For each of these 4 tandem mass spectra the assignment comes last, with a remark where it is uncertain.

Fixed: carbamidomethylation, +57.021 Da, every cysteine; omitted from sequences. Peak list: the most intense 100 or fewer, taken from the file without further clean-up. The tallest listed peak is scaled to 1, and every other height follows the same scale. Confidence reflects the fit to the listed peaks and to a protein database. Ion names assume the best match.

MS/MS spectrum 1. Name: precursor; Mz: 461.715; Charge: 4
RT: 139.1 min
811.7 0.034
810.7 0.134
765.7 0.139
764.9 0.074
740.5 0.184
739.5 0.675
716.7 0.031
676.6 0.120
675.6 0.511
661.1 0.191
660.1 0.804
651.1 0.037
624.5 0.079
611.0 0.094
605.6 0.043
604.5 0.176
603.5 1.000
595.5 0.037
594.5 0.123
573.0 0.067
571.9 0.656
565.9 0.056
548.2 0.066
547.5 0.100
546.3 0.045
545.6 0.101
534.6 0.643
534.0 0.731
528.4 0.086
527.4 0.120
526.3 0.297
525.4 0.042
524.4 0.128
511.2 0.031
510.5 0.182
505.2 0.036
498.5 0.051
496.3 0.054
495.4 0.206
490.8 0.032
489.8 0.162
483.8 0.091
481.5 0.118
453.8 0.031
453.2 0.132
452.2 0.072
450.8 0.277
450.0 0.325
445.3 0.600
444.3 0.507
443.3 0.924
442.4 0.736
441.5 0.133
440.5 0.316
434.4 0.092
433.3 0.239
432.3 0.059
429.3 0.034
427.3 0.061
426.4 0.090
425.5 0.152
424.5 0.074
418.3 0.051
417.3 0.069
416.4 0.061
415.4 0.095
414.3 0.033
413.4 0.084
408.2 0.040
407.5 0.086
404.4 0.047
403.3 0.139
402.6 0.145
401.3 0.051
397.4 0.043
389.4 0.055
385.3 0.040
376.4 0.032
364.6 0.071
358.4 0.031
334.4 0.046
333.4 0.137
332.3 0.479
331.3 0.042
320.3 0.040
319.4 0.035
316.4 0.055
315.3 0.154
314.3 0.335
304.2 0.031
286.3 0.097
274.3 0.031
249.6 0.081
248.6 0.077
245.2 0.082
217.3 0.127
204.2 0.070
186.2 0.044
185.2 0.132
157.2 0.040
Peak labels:
y10++ 534.0
y12++ +GP 611.0
b2 +ED 245.2
b10++ 433.3
b12++ +MA 534.6
a3 314.3
Peptide: EDPGPGAGPSMAETEALSK
Certainty: 0.90
Calculated monoisotopic mass: 1842.8306 Da
Neutral mass: 1842.831 Da
Residues whose order the peaks leave open: E1-D2, P3-A7, G8-P9, M11-A12, E13-K19

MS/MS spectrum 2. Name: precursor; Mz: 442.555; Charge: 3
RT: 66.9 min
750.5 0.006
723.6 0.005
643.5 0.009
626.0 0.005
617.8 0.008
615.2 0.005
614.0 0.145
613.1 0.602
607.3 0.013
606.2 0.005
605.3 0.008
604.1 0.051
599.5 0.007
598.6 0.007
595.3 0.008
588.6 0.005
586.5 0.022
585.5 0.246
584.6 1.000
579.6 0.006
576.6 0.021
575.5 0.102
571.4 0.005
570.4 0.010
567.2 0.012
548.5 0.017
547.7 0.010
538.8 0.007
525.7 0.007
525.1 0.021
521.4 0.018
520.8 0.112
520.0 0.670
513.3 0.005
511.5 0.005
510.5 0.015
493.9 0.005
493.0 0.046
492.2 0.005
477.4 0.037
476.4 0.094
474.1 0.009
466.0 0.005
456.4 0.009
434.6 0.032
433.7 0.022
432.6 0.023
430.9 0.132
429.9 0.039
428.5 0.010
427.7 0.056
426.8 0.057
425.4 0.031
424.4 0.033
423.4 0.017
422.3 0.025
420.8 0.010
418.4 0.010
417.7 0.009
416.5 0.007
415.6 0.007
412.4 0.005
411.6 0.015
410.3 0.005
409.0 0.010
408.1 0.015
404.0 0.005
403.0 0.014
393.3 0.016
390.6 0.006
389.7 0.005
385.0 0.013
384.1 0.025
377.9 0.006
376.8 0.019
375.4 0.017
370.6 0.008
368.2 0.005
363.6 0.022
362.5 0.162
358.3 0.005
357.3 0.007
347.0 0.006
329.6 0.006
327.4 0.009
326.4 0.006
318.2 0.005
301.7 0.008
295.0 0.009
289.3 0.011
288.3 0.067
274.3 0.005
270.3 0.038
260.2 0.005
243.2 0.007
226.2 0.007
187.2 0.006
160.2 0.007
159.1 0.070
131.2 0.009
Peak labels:
y10++ 613.1
b6++ 362.5
b7++ +Q 426.8
b8++ +V 476.4
Peptide: TQSIM[Oxidation]M[Oxidation]QVLDK
Certainty: 0.35
Neutral mass: 1324.643 Da

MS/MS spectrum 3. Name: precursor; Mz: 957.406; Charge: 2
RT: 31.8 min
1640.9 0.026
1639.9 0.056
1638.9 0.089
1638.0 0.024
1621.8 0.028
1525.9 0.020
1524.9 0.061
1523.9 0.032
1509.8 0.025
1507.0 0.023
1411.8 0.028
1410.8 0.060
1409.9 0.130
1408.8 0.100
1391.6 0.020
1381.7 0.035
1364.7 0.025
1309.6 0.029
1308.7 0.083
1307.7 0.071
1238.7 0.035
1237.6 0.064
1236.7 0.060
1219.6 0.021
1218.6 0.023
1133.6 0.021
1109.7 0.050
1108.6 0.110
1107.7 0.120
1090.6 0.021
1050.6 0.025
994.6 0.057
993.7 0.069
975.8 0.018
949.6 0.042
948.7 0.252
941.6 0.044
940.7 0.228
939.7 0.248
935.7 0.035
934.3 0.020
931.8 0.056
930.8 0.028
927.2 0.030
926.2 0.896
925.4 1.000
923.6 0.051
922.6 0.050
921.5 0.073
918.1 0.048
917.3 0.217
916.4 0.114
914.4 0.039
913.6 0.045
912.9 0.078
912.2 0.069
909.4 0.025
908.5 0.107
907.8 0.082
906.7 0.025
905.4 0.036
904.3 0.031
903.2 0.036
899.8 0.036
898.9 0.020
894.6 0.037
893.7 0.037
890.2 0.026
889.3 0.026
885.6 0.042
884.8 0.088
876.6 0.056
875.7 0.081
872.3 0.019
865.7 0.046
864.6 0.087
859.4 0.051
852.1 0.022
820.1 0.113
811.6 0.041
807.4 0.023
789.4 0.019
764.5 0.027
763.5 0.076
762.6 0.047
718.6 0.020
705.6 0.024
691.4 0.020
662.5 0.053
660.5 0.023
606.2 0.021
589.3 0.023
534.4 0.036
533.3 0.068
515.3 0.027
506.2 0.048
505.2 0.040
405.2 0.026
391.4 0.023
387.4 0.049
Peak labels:
y3 +EEK 405.2
y5 +EK 662.5
y6 +T 763.5
y7 +T 864.6
y8 +E 993.7
y9 +N 1107.7
y10 +E 1236.7
y11 +A 1307.7
y12 +T 1408.8
b5 606.2
y3-H2O 387.4
y9-NH3 1090.6
y10-H2O 1218.6
b5-NH3 589.3
b7-NH3 789.4
b10-NH3 1133.6
y6 M+1 764.5
y7 M+1 865.7
Peptide: M[Oxidation]QNDTAENETTEKEEK picked at isotope +1
Certainty: 0.90
Calculated monoisotopic mass: 1911.8004 Da
Neutral mass: 1912.797 Da (M+1 peak)
Residues whose order the peaks leave open: M1-D4, E12-K13, E14-K16

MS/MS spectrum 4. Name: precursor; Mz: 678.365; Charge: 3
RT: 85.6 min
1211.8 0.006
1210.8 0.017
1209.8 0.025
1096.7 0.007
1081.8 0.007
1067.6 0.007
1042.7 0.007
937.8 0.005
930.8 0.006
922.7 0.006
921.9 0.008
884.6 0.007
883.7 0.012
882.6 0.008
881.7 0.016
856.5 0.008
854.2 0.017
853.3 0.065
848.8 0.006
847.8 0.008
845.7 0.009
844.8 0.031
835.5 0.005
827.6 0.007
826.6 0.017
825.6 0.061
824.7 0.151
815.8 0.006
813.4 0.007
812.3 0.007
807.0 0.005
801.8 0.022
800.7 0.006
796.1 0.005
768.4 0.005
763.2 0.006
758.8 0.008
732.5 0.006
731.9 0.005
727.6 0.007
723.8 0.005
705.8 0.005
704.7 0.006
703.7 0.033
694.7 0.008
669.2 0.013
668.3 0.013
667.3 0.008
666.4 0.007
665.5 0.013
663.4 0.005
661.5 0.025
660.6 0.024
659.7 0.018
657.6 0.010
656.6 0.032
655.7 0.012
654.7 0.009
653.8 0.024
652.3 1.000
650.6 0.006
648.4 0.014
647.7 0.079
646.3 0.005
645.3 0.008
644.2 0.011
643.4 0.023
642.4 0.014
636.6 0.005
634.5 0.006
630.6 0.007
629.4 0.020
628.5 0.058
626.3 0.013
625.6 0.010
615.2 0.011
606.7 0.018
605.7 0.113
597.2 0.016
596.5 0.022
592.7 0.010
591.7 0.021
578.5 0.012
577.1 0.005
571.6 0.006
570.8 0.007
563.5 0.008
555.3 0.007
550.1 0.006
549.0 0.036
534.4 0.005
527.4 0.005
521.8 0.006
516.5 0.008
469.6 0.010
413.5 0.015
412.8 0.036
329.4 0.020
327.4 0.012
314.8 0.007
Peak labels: none
Peptide: no peptide assigned
Neutral mass: 2032.073 Da

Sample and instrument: Taxon: Homo sapiens. The study compares the proteome of ruptured (ulcerated) regions of human carotid atherosclerotic plaques with stable plaque tissue from the same specimens, using the PROTOMAP approach. Proteins were proteolysed with trypsin. Frag. method: CID. Fragments were measured at unit resolution, so match them within 0.5 m/z.